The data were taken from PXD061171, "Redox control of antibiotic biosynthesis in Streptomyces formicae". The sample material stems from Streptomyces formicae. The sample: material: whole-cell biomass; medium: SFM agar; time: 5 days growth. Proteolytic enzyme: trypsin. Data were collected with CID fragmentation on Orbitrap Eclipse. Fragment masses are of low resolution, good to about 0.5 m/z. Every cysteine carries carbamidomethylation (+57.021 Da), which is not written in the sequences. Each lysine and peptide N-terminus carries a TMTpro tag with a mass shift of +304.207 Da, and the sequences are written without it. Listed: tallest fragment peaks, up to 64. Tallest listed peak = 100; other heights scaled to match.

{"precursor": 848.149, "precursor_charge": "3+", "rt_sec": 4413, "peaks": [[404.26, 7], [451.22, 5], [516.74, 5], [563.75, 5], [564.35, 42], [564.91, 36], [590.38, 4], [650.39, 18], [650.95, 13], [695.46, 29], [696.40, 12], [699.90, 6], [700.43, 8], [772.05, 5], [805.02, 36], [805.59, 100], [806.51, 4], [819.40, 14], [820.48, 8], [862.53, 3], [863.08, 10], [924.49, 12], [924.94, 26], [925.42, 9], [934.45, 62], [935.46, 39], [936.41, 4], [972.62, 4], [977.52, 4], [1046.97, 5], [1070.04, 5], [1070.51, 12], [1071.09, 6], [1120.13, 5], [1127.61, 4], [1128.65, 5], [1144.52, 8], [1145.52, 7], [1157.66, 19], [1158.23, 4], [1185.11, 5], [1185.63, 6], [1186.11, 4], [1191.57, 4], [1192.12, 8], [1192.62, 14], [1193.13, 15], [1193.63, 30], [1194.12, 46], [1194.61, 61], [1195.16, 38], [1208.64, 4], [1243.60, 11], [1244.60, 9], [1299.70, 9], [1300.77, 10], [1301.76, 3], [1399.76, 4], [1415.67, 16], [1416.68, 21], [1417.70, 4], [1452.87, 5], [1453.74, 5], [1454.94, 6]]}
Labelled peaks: 451.22 -> y1 +K, 695.46 -> y3 +PF, 1299.70 -> y6 +GDK, 650.39 -> y6²⁺, 805.02 -> y9²⁺ +PLV, 862.53 -> y10²⁺ +D, 977.52 -> y12²⁺ +ND, 1070.51 -> y14²⁺ +GE, 404.26 -> b1 +V, 590.38 -> b3 +GE, 819.40 -> b5 +ND, 934.45 -> b6 +D, 1144.52 -> b8 +PL, 1243.60 -> b9 +V, 1300.77 -> b10 +G, 650.95 -> b10²⁺, 1415.67 -> b11 +D, 924.94 -> b12²⁺ +K, 563.75 -> b8-H2O²⁺, 696.40 -> y3 13C, 820.48 -> b5 13C, 935.46 -> b6 13C, 1244.60 -> b9 13C, 1301.76 -> b10 13C
Peptide call: VGENDDPLVGDKPFK (confidence 0.99)
Intensity explained: 38%
Bond coverage: 10 of 14
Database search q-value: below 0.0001
Source protein: Peptidase S8/S53 domain-containing protein (KY5_5080, A0A291QEW0)
Residues: 959-973
Order taken from the database: G2-E3, N4-D5, P7-L8, P13-F14